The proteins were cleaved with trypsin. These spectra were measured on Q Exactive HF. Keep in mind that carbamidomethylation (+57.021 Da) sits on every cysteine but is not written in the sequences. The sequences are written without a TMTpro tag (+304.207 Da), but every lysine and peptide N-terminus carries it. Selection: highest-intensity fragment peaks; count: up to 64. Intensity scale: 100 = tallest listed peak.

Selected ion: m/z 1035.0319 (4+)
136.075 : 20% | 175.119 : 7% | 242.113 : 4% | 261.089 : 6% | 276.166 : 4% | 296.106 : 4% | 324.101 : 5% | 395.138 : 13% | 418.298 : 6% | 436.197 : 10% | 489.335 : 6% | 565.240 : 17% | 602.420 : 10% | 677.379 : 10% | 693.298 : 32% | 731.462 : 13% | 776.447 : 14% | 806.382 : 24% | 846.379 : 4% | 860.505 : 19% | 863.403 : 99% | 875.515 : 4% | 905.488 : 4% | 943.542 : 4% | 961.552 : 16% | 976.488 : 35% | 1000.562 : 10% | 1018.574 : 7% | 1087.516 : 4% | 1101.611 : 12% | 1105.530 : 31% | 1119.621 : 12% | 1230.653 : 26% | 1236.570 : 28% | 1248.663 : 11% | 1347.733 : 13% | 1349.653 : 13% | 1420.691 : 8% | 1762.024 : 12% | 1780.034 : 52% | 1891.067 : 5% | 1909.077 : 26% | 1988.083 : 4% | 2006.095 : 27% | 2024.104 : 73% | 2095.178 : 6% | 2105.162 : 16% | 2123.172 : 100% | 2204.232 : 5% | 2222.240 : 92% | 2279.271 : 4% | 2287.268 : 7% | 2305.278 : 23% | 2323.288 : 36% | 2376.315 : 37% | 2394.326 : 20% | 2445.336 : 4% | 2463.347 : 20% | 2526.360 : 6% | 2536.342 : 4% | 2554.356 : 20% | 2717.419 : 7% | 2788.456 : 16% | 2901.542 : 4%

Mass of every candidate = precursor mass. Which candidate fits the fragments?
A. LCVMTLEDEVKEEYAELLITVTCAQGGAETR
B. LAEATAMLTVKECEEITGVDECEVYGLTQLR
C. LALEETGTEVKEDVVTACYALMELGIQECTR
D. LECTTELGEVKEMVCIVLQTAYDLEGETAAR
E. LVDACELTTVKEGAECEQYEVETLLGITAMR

C, that is, LALEETGTEVKEDVVTACYALMELGIQECTR. Number of matched b and y ions: 3 for A, 3 for B, 33 for C, 2 for D and 2 for E.

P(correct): 0.99
Matched peaks:
y1	175.119
y2	276.166
y3	436.197
y4	565.240
y5	693.298
y6	806.382
y7	863.403
y8	976.488
y9	1105.530
y10	1236.570
y11	1349.653
y12	1420.691
b1	418.298
b2	489.335
b3	602.420
b4	731.462
b5	860.505
b6	961.552
b7	1018.574
b8	1119.621
b9	1248.663
b10	1347.733
b11	1780.034
b12	1909.077
b13	2024.104
b14	2123.172
b15	2222.240
b16	2323.288
b17	2394.326
b18	2554.356
b19	2717.419
b20	2788.456
b21	2901.542
y7-NH3	846.379
y9-H2O	1087.516
b6-H2O	943.542
b7-H2O	1000.562
b8-H2O	1101.611
b9-H2O	1230.653
b11-H2O	1762.024
b12-H2O	1891.067
b13-H2O	2006.095
b14-H2O	2105.162
b15-H2O	2204.232
b16-H2O	2305.278
b17-H2O	2376.315
b18-H2O	2536.342
a14	2095.178
a18	2526.360
internal ME	261.089
internal CY-CO	296.106
internal CY	324.101
internal ACY	395.138
internal KED	677.379
internal VKED	776.447
imm. Y	136.075